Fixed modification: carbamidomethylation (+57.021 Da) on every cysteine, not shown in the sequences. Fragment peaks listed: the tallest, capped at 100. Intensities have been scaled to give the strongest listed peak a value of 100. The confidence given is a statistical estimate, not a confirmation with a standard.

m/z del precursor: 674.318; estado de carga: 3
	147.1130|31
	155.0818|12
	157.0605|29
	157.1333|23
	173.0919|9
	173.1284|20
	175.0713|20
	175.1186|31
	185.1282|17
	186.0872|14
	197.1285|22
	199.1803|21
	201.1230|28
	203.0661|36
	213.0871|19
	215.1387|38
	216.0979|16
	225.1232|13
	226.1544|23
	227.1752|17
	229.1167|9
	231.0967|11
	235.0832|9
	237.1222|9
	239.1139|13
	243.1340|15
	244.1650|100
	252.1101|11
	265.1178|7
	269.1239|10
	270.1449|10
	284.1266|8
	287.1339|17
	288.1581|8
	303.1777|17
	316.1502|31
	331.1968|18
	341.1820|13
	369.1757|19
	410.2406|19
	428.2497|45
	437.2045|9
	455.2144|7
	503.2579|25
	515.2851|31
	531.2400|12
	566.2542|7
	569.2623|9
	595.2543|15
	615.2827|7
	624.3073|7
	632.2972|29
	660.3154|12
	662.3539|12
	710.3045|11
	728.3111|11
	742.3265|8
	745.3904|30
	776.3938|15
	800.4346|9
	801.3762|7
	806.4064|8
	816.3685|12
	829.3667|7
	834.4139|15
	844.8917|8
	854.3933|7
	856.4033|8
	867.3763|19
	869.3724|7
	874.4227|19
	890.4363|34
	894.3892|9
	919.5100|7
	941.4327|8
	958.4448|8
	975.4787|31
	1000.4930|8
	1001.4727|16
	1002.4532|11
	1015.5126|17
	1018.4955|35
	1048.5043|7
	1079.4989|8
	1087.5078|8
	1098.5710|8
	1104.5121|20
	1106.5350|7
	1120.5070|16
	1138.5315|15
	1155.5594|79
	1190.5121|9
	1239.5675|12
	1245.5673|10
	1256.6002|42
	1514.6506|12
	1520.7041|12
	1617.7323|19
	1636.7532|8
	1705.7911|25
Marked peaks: 147.1130 = y1 +K | 244.1650 = y2 +P | 331.1968 = y3 +S | 428.2497 = y4 +P | 515.2851 = y5 +S | 662.3539 = y6 +F | 776.3938 = y7 +N | 890.4363 = y8 +N | 1018.4955 = y9 +Q | 1155.5594 = y10 +H | 1256.6002 = y11 +T | 1520.7041 = y13 +TY | 1705.7911 = y15 +AN | 203.0661 = b2 +SD | 316.1502 = b3 +I | 566.2542 = b10++ | 226.1544 = y2-H2O | 410.2406 = y4-H2O | 437.2045 = y8-NH3++ | 1000.4930 = y9-H2O | 1001.4727 = y9-NH3 | 1138.5315 = y10-NH3 | 1239.5675 = y11-NH3 | 1617.7323 = y14-NH3 | 844.8917 = y15-NH3++ | 958.4448 = y17-H2O++ | 369.1757 = b4-H2O | 175.0713 = a2 | 288.1581 = a3 | 157.1333 = int. IA-CO | 185.1282 = int. IA | 186.0872 = int. AN | 201.1230 = int. DI-CO | 216.0979 = int. NT | 229.1167 = int. DI | 237.1222 = int. TY-CO | 239.1139 = int. TH | 265.1178 = int. TY | 269.1239 = int. ANT-H2O | 287.1339 = int. ANT
Plausible peptides:
  SDIANTYTHQNNFSPSPK: 99%
Molecular formula: C87H129N25O31
Cleavages seen: 14 of 17
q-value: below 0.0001
From protein: Putative pdz and lim domain protein (G4VPH8)
Residues: 89-106
Order taken from the database: S1-D2, A4-N5, T6-Y7

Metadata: The biological material was derived from Schistosoma mansoni. Proteins were subjected to digestion with trypsin.